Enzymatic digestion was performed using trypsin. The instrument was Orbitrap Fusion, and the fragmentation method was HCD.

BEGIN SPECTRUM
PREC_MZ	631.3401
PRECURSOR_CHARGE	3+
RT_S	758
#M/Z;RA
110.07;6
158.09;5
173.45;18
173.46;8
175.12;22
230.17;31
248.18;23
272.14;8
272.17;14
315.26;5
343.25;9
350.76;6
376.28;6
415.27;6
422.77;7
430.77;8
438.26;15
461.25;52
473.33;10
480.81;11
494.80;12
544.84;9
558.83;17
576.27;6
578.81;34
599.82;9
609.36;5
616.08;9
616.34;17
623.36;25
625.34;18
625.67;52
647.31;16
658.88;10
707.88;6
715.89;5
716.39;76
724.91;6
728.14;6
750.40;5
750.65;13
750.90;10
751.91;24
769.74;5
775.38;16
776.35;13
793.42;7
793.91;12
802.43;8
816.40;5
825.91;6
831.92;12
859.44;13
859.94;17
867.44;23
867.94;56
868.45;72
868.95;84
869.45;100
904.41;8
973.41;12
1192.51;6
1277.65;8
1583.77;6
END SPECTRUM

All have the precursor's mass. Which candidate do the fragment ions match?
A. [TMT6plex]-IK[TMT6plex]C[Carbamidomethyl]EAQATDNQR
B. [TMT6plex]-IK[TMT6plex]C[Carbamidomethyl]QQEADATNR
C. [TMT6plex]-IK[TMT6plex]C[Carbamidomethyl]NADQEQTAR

The answer is B. b and y ions that find a matching peak: 7 for A, 19 for B and 7 for C.

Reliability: 99%
Peak identities: 158.09 y1-17, 175.12 y1, 230.17 cleaved tag, 272.14 y2-17, 315.26 a1, 343.25 b1, 350.76 b2(2+), 430.77 b3(2+), 461.25 y4, 494.80 b4(2+), 558.83 b5(2+), 576.27 y5, 623.36 b6(2+), 625.34 p-18(3+), 625.67 p-17(3+), 647.31 y6, 658.88 b7(2+), 707.88 b8-17(2+), 716.39 b8(2+), 751.91 b9(2+), 775.38 y11(2+), 776.35 y7, 793.42 b10-18(2+), 793.91 b10-17(2+), 802.43 b10(2+), 859.44 b11(2+), 859.94 b11(2+) isotope, 904.41 y8, 1192.51 y10